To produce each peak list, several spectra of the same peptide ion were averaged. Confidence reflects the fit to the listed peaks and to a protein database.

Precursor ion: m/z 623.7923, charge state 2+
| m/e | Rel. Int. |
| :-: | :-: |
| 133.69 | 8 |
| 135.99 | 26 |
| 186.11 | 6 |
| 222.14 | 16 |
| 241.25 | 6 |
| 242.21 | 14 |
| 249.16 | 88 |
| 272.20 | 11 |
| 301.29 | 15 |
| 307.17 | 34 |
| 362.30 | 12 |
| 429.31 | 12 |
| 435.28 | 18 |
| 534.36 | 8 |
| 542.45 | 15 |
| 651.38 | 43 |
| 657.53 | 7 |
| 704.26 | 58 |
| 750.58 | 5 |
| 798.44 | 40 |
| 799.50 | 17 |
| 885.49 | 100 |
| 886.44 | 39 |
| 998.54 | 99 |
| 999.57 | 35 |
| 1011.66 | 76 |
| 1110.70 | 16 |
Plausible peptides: {"TFLSFSEQC[+57.0215]K": "secure, 99%"}
Elemental formula: C55H83N13O18S | Calculated monoisotopic mass: 1245.5700 Da | Backbone bonds with an ion: 6 of 9 | Order not fixed by the main ion series: T1-F2, S6-E7, C9-K10
Annotation: 249.16: b2, 307.17: y2, 362.30: b3, 435.28: y3, 651.38: y5, 798.44: y6, 799.50: y6 13C, 885.49: y7, 886.44: y7 13C, 998.54: y8, 999.57: y8 13C

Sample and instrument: The sample comes from Zea mays. Fragmented by HCD. Fragment tolerance: 0.5 m/z.